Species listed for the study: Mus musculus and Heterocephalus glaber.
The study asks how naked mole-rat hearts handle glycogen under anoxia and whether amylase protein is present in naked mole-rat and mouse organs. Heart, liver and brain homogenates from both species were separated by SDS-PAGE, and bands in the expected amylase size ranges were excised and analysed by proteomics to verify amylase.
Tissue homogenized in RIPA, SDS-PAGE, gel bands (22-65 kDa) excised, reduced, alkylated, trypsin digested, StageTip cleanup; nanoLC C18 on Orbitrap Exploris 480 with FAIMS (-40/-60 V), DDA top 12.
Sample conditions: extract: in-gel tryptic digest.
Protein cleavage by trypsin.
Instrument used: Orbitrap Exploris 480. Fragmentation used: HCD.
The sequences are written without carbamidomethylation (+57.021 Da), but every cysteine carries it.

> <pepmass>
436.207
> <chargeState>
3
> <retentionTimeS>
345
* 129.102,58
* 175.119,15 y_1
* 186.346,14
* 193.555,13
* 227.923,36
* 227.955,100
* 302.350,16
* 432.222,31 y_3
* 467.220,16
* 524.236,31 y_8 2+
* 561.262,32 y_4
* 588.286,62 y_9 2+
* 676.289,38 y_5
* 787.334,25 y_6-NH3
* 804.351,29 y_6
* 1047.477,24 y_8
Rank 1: MKDKQDEEQR, almost certain
Mods: none | Explained intensity: 53% | Backbone bonds with an ion: 7 of 9 | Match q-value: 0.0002 | Observed mass: 1305.599 Da | Order taken from the database: D3-K4, E8-Q9